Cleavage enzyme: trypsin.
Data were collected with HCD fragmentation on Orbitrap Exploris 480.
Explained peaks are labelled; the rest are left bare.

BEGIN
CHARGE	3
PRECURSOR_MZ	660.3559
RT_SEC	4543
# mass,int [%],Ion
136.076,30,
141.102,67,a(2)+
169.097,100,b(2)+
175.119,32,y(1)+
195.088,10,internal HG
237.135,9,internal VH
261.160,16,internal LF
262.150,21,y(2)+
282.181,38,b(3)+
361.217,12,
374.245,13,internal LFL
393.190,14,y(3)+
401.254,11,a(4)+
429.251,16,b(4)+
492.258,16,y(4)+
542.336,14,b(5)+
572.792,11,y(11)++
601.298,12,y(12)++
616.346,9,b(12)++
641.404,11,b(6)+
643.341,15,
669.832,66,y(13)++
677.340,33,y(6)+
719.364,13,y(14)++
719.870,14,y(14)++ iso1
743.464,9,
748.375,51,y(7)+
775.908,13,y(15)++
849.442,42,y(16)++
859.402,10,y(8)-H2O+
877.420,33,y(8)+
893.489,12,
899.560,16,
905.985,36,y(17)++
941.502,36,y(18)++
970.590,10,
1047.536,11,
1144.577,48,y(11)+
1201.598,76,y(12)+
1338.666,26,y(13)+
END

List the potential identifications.
PALFLVHGPGLEAGQVMSR (prob. 0.99)

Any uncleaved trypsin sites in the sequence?
Count: 0.

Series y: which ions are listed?
y1, y2, y3, y4, y6, y7, y8, y11, y12, y13, y14, y15, y16, y17 and y18.

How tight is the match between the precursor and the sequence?
The mass error is 0.0 ppm, as the calculated m/z is 660.3559.